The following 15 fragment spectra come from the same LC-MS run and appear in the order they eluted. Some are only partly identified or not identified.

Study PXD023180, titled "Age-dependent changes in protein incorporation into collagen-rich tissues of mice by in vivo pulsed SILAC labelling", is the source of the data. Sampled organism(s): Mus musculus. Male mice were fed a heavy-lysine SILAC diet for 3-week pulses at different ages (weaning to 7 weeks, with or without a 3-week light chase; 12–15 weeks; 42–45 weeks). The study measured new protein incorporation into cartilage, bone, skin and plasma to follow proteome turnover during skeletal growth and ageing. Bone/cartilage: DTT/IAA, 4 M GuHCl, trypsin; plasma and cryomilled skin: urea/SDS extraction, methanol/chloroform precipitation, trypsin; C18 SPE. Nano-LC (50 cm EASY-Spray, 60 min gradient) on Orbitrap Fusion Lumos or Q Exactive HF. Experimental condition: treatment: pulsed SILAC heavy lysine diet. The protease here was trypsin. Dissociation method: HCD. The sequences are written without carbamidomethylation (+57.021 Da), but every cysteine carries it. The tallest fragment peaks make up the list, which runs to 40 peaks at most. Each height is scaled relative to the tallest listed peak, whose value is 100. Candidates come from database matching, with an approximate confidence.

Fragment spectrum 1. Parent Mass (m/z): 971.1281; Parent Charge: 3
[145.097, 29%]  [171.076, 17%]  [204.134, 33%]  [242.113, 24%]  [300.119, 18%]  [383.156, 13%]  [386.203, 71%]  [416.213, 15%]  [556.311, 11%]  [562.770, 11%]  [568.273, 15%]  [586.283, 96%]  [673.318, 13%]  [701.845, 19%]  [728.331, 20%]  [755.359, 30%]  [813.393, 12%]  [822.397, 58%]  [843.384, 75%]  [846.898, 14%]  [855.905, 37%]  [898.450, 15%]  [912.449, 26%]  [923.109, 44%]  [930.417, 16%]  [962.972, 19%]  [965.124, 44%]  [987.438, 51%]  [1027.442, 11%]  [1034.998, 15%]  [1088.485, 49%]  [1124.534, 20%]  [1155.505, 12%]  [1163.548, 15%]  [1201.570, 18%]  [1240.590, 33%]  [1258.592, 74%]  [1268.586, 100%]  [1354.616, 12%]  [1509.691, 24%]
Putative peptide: no confident match

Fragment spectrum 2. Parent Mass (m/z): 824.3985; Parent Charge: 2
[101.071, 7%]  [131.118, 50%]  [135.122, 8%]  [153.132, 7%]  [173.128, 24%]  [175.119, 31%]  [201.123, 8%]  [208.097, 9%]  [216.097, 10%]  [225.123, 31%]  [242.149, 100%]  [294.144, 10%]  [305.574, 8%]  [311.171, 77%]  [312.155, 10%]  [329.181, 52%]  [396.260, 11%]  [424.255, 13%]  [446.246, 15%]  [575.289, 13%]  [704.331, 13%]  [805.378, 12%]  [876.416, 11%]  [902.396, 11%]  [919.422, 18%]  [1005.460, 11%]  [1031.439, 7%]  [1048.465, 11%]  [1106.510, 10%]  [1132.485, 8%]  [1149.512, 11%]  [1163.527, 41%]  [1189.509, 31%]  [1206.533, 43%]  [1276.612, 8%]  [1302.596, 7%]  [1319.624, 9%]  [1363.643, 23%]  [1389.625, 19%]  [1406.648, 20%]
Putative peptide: LQSIGTENTEENR[Deamidated]R, highly likely, 85%
Explained intensity: 75%
Annotation: 175.119 y1 | 446.246 y3 | 575.289 y4 | 704.331 y5 | 805.378 y6 | 919.422 y7 | 1048.465 y8 | 1149.512 y9 | 1206.533 y10 | 1319.624 y11 | 1406.648 y12 | 242.149 b2 | 329.181 b3 | 902.396 y7-NH3 | 1031.439 y8-NH3 | 1132.485 y9-NH3 | 1189.509 y10-NH3 | 1302.596 y11-NH3 | 1389.625 y12-NH3 | 225.123 b2-NH3 | 311.171 b3-H2O | 312.155 b3-NH3 | 424.255 b4-H2O | 173.128 internal SI-CO | 201.123 internal SI | 216.097 internal QS | 101.071 immonium Q

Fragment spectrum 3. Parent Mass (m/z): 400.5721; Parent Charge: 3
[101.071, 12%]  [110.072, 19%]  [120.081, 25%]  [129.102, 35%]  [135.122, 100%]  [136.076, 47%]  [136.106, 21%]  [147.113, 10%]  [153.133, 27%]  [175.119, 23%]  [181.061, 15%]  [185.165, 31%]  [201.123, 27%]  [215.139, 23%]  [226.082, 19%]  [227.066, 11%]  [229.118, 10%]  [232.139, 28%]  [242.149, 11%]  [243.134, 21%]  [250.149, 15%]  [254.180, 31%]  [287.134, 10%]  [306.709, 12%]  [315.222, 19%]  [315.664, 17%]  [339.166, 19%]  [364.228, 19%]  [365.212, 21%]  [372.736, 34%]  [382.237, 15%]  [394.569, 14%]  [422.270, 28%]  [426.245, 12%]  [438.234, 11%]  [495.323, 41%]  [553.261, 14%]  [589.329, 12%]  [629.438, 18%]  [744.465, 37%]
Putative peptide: QDLVDKLQLK, highly likely, 85%
Explained intensity: 32%
Annotation: 147.113 y1 | 629.438 y5 | 315.222 y5^2 | 744.465 y6 | 372.736 y6^2 | 422.270 y7^2 | 129.102 y1-H2O | 306.709 y5-NH3^2 | 226.082 b2-H2O | 227.066 b2-NH3 | 339.166 b3-H2O | 438.234 b4-H2O | 553.261 b5-H2O | 101.071 a1 | 394.569 p-H2O^3

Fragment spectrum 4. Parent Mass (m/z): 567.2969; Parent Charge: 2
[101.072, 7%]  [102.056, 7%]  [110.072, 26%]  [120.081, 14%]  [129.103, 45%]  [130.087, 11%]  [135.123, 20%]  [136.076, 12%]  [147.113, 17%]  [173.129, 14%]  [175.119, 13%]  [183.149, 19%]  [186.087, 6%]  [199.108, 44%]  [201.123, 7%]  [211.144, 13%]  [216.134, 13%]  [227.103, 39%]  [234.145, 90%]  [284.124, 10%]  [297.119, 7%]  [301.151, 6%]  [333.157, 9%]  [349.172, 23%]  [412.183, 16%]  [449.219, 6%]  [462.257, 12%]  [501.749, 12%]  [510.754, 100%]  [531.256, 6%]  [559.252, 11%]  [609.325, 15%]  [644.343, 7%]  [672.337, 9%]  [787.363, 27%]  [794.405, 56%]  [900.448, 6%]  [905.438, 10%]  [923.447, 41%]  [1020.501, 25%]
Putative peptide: IPEGQFIDSK, almost certain, 99%
Explained intensity: 83%
Annotation: 147.113 y1 | 234.145 y2 | 349.172 y3 | 462.257 y4 | 609.325 y5 | 794.405 y7 | 923.447 y8 | 1020.501 y9 | 510.754 y9^2 | 211.144 b2 | 672.337 b6 | 900.448 b8 | 129.103 y1-H2O | 130.087 y1-NH3 | 216.134 y2-H2O | 905.438 y8-H2O | 501.749 y9-H2O^2 | 183.149 a2 | 644.343 a6 | 186.087 internal GQ | 199.108 internal PE-CO | 227.103 internal PE | 284.124 internal PEG | 333.157 internal GQF | 412.183 internal PEGQ | 559.252 internal PEGQF | 101.072 immonium Q | 102.056 immonium E | 120.081 immonium F

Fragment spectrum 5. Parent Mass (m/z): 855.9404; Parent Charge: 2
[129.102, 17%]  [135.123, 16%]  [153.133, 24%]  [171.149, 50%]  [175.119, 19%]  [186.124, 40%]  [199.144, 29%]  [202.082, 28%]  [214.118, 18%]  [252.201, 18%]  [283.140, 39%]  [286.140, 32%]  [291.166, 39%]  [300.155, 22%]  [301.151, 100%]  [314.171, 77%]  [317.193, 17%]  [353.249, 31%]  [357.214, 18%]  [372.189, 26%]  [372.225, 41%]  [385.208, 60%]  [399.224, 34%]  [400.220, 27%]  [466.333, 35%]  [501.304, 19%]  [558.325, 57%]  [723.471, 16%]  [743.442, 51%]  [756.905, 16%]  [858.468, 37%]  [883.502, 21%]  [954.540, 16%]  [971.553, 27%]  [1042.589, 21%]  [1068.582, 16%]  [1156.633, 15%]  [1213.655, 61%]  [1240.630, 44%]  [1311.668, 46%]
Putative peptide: VSNVAGDNACSGILTVK[Label:13C(6)], almost certain, 99%
Explained intensity: 39%
Annotation: 153.133 y1 | 252.201 y2 | 353.249 y3 | 466.333 y4 | 723.471 y7 | 883.502 y8 | 954.540 y9 | 1068.582 y10 | 1240.630 y12 | 1311.668 y13 | 301.151 b3 | 400.220 b4 | 135.123 y1-H2O | 283.140 b3-H2O | 372.225 a4 | 372.189 internal SNVA

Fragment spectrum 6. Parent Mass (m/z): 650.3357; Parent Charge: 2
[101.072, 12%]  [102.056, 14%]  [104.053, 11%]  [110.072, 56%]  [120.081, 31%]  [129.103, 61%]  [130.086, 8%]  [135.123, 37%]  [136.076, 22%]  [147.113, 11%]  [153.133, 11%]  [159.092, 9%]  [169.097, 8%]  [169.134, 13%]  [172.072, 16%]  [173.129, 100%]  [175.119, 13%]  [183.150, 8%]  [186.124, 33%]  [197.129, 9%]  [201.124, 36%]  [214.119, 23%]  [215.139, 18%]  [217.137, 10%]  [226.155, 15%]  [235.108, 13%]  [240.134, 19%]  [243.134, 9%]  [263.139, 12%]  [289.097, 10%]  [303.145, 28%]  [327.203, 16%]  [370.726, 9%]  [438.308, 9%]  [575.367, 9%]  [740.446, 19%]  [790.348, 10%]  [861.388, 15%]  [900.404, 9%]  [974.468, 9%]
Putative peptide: no reliable match

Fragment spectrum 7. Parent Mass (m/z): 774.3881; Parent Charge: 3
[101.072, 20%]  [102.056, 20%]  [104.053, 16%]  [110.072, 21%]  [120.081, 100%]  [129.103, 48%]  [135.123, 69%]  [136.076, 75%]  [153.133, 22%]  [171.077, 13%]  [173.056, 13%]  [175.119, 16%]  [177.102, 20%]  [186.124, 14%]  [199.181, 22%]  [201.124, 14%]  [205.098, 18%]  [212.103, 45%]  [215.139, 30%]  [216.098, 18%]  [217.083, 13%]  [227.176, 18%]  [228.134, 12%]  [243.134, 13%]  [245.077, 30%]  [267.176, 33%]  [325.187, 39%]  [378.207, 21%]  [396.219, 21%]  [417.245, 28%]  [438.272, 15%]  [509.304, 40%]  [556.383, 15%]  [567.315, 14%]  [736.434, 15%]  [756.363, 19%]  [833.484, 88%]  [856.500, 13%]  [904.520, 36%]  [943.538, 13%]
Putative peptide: YGK[Label:13C(6)]DATNVGDEGGFAPNILENK[Label:13C(6)], highly likely, 90%
Explained intensity: 82%
Annotation: 153.133 y1 | 267.176 y2 | 396.219 y3 | 509.304 y4 | 736.434 y6 | 833.484 y7 | 417.245 y7^2 | 904.520 y8 | 756.363 b7 | 135.123 y1-H2O | 378.207 y3-H2O | 173.056 internal GD | 177.102 internal GF-CO | 199.181 internal IL-CO | 205.098 internal GF | 212.103 internal PN | 215.139 internal LE-CO | 216.098 internal TN | 217.083 internal DE-CO | 227.176 internal IL | 228.134 internal NI | 243.134 internal LE | 245.077 internal DE | 325.187 internal PNI | 438.272 internal PNIL | 567.315 internal PNILE | 102.056 immonium E | 120.081 immonium F | 136.076 immonium Y

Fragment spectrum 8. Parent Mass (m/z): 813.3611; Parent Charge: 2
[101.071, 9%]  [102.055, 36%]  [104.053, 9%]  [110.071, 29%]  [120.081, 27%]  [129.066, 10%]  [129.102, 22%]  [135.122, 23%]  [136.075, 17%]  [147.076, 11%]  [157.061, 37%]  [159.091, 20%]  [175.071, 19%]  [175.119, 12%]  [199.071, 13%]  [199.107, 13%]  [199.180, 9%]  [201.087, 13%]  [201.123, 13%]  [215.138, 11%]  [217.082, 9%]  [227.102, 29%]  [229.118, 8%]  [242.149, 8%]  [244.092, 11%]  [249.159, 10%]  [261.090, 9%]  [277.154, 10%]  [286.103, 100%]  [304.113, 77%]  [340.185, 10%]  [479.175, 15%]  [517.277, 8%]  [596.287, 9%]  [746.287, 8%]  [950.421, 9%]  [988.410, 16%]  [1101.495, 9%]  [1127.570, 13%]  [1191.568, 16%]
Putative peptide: SSEMPELTSM[Oxidation]HTLF, less likely, 35%; SSEMP[Oxidation]ELTSMHTLF, less likely, 25%
Annotation, assuming the first: 517.277 y4 | 1191.568 y10 | 596.287 y10^2 | 175.071 b2 | 304.113 b3 | 1127.570 y10-CH4SO | 157.061 b2-H2O | 286.103 b3-H2O | 147.076 a2 | 199.071 internal SE-H2O | 199.107 internal PE-CO | 215.138 internal LT | 217.082 internal SE | 227.102 internal PE | 261.090 internal EM | 340.185 internal PEL | 102.055 immonium E | 104.053 immonium M | 110.071 immonium H | 120.081 immonium F

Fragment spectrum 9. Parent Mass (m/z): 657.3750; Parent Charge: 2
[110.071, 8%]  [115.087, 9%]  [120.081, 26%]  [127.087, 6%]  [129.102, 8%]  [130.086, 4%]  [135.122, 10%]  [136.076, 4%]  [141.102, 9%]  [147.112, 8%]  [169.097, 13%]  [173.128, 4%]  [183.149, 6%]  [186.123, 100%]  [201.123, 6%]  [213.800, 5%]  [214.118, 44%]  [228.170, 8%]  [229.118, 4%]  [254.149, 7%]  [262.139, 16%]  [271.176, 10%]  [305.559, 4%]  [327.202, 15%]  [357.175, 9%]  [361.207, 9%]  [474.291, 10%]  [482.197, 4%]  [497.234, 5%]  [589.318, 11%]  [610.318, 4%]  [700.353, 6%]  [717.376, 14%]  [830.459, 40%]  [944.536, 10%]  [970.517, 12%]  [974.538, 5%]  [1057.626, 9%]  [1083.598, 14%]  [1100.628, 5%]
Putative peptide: NVLR[Deamidated]LQDLVDK, highly likely, 90%
Explained intensity: 69%
Annotation: 147.112 y1 | 262.139 y2 | 361.207 y3 | 474.291 y4 | 589.318 y5 | 717.376 y6 | 830.459 y7 | 1100.628 y9 | 214.118 b2 | 327.202 b3 | 129.102 y1-H2O | 130.086 y1-NH3 | 700.353 y6-NH3 | 970.517 y8-NH3 | 1083.598 y9-NH3 | 186.123 a2 | 201.123 internal DL-CO | 229.118 internal DL | 271.176 internal LR[Deamidated] | 357.175 internal LQD

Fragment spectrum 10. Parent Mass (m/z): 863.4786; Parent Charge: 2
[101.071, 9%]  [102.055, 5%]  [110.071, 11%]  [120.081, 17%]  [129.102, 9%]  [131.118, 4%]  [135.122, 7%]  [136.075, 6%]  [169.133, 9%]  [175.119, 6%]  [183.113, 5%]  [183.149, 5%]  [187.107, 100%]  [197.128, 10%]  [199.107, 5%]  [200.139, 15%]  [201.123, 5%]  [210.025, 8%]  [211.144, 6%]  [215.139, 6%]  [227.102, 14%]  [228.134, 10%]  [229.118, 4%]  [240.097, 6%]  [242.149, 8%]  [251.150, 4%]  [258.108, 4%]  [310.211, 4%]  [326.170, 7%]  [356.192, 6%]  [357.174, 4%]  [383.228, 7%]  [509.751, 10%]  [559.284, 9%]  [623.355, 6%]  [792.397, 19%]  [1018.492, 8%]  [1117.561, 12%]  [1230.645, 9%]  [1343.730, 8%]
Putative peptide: HIADLAGNPEVILPVPA, highly likely, 90%
Explained intensity: 71%
Annotation: 187.107 y2 | 383.228 y4 | 251.150 b2 | 792.397 b8 | 1018.492 b10 | 509.751 b10^2 | 1117.561 b11 | 559.284 b11^2 | 1230.645 b12 | 1343.730 b13 | 169.133 internal PV-CO | 183.149 internal LP-CO | 197.128 internal PV | 199.107 internal PE-CO | 201.123 internal DL-CO | 211.144 internal LP | 227.102 internal PE | 229.118 internal DL | 242.149 internal LAG | 310.211 internal LPV | 326.170 internal PEV | 356.192 internal LAGN | 357.174 internal DLAG | 102.055 immonium E | 110.071 immonium H

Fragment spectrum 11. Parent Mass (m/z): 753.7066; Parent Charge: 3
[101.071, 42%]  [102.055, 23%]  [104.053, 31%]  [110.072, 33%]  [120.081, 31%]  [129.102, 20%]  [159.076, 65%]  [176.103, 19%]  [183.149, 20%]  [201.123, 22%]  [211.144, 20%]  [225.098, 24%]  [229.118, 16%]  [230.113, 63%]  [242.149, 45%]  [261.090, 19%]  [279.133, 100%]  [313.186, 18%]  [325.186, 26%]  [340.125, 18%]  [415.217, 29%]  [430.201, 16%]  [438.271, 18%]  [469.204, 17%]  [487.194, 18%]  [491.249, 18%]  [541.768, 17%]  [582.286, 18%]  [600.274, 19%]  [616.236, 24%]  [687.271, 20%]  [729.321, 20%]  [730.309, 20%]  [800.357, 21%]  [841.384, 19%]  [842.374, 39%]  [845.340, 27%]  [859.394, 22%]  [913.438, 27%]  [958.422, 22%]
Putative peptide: QNKDLMELQALIDSHFEAR[Deamidated], about even, 40%
Annotation: 176.103 y1 | 859.394 b7 | 430.201 b7^2 | 159.076 y1-NH3 | 230.113 y2-NH3 | 729.321 y6-H2O | 730.309 y6-NH3 | 845.340 y7-NH3 | 958.422 y8-NH3 | 225.098 b2-H2O | 469.204 b4-NH3 | 582.286 b5-NH3 | 841.384 b7-H2O | 842.374 b7-NH3 | 541.768 b9-H2O^2 | 101.071 a1 | 201.123 internal DL-CO | 229.118 internal DL | 242.149 internal LQ | 261.090 internal ME | 313.186 internal LQA | 340.125 internal DSH | 487.194 internal DSHF | 102.055 immonium E | 104.053 immonium M | 110.072 immonium H | 120.081 immonium F

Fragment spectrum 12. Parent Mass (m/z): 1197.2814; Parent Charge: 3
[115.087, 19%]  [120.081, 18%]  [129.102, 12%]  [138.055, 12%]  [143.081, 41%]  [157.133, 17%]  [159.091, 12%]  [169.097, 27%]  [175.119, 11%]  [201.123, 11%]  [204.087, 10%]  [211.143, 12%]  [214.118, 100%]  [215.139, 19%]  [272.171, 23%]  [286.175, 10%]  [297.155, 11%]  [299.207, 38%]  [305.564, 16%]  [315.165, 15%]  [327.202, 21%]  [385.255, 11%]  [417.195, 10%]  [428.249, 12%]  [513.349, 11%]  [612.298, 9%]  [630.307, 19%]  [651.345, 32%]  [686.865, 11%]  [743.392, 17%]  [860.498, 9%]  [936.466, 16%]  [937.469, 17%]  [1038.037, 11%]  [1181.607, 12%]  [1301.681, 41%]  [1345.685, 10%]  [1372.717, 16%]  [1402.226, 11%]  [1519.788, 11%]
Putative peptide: AAAITSDLLESLGRDGHFTLFAPTNEAFEKLPR at M+2, highly likely, 90%
Explained intensity: 77%
Annotation: 175.119 y1 | 272.171 y2 | 385.255 y3 | 513.349 y4 | 860.498 y7 | 1301.681 y11 | 651.345 y11^2 | 1372.717 y12 | 686.865 y12^2 | 1519.788 y13 | 1038.037 y18^2 | 143.081 b2 | 214.118 b3 | 327.202 b4 | 428.249 b5 | 630.307 b7 | 743.392 b8 | 612.298 b7-H2O | 115.087 a2 | 299.207 a4 | 169.097 internal AP | 201.123 internal SL | 211.143 internal LP | 215.139 internal IT | 286.175 internal AIT | 417.195 internal ITSD | 120.081 immonium F

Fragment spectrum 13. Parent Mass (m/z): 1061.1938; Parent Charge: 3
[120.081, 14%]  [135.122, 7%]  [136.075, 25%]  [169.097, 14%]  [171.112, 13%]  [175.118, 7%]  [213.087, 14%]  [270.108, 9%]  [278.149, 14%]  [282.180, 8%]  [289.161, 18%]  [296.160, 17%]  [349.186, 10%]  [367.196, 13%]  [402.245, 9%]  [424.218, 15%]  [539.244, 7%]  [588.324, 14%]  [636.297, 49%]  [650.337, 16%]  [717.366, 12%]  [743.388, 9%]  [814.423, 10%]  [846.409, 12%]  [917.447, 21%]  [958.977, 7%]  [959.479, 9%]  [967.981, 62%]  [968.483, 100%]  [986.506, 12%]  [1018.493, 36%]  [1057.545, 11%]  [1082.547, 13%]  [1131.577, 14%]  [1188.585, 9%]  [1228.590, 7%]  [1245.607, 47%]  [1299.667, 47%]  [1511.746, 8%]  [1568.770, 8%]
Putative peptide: DIK[Label:13C(6)]EK[Label:13C(6)]LCYVALDFEQEMATAASSSSLEK[Label:13C(6)], about even, 60%
Annotation: 743.388 y7 | 814.423 y8 | 986.506 y10 | 1057.545 y11 | 1188.585 y12 | 135.122 y1-H2O | 120.081 immonium F | 136.075 immonium Y

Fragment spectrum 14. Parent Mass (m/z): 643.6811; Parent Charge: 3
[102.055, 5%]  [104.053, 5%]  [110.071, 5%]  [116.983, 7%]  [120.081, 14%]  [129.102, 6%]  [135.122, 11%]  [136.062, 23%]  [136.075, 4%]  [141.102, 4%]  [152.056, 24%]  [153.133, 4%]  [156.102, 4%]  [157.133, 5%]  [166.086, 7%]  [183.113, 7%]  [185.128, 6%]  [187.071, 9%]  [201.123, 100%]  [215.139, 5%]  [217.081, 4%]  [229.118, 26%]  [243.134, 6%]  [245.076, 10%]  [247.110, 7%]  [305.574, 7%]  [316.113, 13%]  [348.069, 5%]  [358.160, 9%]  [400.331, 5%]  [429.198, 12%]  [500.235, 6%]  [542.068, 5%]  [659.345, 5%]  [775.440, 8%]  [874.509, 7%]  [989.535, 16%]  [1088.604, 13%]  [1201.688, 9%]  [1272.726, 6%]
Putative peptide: DLADELALVDVMEDK[Label:13C(6)]LK[Label:13C(6)], almost certain, 99%
Explained intensity: 68%
Annotation: 153.133 y1 | 400.331 y3 | 775.440 y6 | 874.509 y7 | 989.535 y8 | 1088.604 y9 | 1201.688 y10 | 1272.726 y11 | 229.118 b2 | 135.122 y1-H2O | 201.123 a2 | 157.133 internal LA-CO | 185.128 internal LA | 187.071 internal AD | 215.139 internal EL-CO | 217.081 internal DE-CO | 243.134 internal EL | 245.076 internal DE | 316.113 internal ADE | 358.160 internal DEL | 429.198 internal LADE | 102.055 immonium E | 104.053 immonium M

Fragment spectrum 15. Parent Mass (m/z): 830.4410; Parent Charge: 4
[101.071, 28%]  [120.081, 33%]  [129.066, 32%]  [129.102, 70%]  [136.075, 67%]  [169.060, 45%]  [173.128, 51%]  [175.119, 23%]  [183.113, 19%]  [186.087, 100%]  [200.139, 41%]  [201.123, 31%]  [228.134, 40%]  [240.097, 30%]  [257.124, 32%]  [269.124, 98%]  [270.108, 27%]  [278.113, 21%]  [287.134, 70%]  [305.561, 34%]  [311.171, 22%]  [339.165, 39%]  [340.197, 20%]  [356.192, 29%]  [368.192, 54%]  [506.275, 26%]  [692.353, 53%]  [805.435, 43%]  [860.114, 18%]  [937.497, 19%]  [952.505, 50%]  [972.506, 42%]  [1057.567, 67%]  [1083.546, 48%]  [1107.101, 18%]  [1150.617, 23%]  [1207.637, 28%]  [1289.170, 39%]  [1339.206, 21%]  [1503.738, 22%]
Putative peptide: GQTVQQVYNSVGALAKAVYEKMFLWMVTR at M+1, highly likely, 95%
Explained intensity: 80%
Annotation: 175.119 y1 | 506.275 y4 | 692.353 y5 | 805.435 y6 | 952.505 y7 | 1083.546 y8 | 1503.738 y11 | 1057.567 y18^2 | 1107.101 y19^2 | 1150.617 y20^2 | 1207.637 y21^2 | 1289.170 y22^2 | 186.087 b2 | 287.134 b3 | 169.060 b2-NH3 | 269.124 b3-H2O | 270.108 b3-NH3 | 368.192 b4-H2O | 129.066 internal GA | 173.128 internal TV-CO | 183.113 internal TV-H2O | 200.139 internal AK | 201.123 internal TV | 228.134 internal VQ | 257.124 internal QQ | 278.113 internal YN | 356.192 internal VQQ | 101.071 immonium Q | 120.081 immonium F | 136.075 immonium Y